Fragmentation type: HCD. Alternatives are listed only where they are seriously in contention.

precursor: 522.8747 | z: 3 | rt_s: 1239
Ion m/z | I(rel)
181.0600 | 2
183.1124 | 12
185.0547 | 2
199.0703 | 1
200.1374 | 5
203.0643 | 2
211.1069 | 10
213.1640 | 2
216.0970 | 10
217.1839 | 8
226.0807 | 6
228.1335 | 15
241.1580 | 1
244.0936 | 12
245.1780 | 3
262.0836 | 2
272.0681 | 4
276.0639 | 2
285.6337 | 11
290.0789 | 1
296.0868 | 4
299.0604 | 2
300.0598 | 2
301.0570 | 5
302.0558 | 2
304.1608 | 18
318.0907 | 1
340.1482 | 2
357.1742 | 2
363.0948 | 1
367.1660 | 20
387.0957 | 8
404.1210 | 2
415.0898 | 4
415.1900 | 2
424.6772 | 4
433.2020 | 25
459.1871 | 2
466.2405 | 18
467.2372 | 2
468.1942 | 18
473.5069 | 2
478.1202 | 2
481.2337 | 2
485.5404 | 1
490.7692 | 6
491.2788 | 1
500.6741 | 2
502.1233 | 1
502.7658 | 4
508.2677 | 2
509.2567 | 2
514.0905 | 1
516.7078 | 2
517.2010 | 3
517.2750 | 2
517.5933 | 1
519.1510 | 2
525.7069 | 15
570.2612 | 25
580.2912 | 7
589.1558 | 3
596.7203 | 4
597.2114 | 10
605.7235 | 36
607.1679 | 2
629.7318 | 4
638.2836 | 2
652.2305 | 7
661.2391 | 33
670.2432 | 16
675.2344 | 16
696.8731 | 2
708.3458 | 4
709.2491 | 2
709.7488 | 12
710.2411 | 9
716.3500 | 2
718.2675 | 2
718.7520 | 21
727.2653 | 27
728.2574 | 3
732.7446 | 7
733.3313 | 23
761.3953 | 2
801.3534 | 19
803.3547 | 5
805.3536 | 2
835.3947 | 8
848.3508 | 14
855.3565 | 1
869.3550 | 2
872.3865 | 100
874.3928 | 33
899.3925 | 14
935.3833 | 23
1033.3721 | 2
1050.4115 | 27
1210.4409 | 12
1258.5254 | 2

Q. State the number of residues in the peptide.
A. The peptide has 12 residues.

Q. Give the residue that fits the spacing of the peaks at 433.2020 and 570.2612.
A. It works out to 137.0592, which fits histidine (H) (residue mass 137.0589).

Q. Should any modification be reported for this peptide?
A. Modified: yes (carbamidomethylation on C4).

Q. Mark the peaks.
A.
* 304.1608 = y2
* 433.2020 = y3
* 570.2612 = y4
* 285.6337 = y4 2+
* 733.3313 = y5
* 367.1660 = y5 2+
* 848.3508 = y6
* 424.6772 = y6 2+
* 935.3833 = y7
* 468.1942 = y7 2+
* 1050.4115 = y8
* 525.7069 = y8 2+
* 1210.4409 = y9
* 605.7235 = y9 2+
* 670.2432 = y10 2+
* 727.2653 = y11 2+
* 228.1335 = b2
* 357.1742 = b3
* 517.2010 = b4
* 415.1900 = y3-H2O
* 459.1871 = y7-H2O 2+
* 1033.3721 = y8-NH3
* 516.7078 = y8-H2O 2+
* 596.7203 = y9-H2O 2+
* 597.2114 = y9-NH3 2+
* 661.2391 = y10-H2O 2+
* 718.2675 = y11-H2O 2+
* 718.7520 = y11-NH3 2+
* 211.1069 = b2-NH3
* 340.1482 = b3-NH3
* 200.1374 = a2
* 185.0547 = int DS-H2O
* 203.0643 = int DS
* 216.0970 = int NE-CO
* 226.0807 = int NE-H2O
* 244.0936 = int NE
* 262.0836 = int EC[Carbamidomethyl]-CO
* 272.0681 = int EC[Carbamidomethyl]-H2O
* 276.0639 = int C[Carbamidomethyl]D
* 290.0789 = int EC[Carbamidomethyl]
* 318.0907 = int DSD
* 363.0948 = int C[Carbamidomethyl]DS
* 404.1210 = int NEC[Carbamidomethyl]
* 478.1202 = int C[Carbamidomethyl]DSD
* 519.1510 = int NEC[Carbamidomethyl]D

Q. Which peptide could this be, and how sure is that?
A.
1) INEC[Carbamidomethyl]DSDYHEER, firm, 99%

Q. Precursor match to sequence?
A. Calc. m/z 522.8757, error -1.9 ppm.

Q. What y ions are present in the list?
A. y2, y3, y4, y5, y6, y7, y8, y9, y10 and y11.

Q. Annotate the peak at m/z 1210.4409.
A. m/z 1210.4409 corresponds to y9, i.e. the last 9 residues (CDSDYHEER), charge 1+.